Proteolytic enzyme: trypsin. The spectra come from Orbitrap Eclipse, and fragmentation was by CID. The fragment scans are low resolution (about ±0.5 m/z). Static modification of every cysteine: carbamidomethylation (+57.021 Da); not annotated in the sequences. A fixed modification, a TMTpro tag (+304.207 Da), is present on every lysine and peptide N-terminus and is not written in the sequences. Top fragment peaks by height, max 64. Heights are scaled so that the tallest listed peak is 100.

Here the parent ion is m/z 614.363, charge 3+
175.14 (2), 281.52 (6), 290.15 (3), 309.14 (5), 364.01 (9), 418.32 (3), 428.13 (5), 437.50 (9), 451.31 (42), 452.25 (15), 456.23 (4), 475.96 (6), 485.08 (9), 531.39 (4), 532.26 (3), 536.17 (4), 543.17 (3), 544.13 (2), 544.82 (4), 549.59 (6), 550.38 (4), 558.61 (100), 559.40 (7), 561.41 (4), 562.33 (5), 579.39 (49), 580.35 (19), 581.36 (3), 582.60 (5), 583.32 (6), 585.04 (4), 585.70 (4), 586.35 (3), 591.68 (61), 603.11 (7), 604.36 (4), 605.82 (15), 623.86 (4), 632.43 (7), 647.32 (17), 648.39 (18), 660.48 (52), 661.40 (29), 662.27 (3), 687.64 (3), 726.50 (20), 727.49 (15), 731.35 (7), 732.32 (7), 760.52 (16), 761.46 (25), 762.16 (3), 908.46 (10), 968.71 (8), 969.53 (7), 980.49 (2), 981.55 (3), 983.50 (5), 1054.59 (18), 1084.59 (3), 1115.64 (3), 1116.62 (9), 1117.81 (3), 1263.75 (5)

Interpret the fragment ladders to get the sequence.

The precursor at m/z 614.363, charge 3+, has a neutral mass of 1840.067 Da.

Here is the y series, read from the C-terminus and starting from water plus a proton (19.018):
y1 451.31: +432.29 = K(+304.21)
y2 579.39: +128.08 = Q
y3 726.50: +147.11 = F
y(n) 1084.59: +358.09 = an open gap
Mass difference, last y ion to MH+: 756.48 = an open gap

b ions, from the N-terminus, starting at a proton (1.007):
b1 418.32: +417.31 = L/I with the terminal +304.21
b2 531.39: +113.07 = L/I
b3 660.48: +129.09 = E
b(n) 968.71: +308.23 = an open gap
b(n) 1115.64: +146.93 = F
What remains between the final b ion and the whole peptide (MH+, less water)? 707.42 = an open gap

Given the precursor mass, the b ion at 660.48 and the y ion at 1084.59 break bonds that are 97.01 apart: P
Given the precursor mass, the b ion at 968.71 and the y ion at 1084.59 break bonds that are 211.22 apart: a gap (could be N + P, in either order)

These singly charged ions give only part of the sequence: LLEP{211.22}FFQK. L is written for L/I.

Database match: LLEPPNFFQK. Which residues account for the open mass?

211.22 Da is PN, whose residues add up to 211.096.
The peptide's calculated mass is 1840.074 Da.

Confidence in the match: 99%
Matched peaks: {"451.31": "y1 +K", "579.39": "y2 +Q", "726.50": "y3 +F", "364.01": "y3^2+", "437.50": "y4^2+ +F", "1084.59": "y6 +PN", "591.68": "y7^2+ +P", "418.32": "b1 +L", "531.39": "b2 +L", "660.48": "b3 +E", "968.71": "b6 +PPN", "485.08": "b6^2+", "1115.64": "b7 +F", "558.61": "b7^2+", "561.41": "y2-H2O", "475.96": "b6-H2O^2+", "647.32": "y8-NH3^2+ or y8-H2O^2+", "452.25": "y1 isotope", "580.35": "y2 isotope", "661.40": "b3 isotope", "969.53": "b6 isotope"}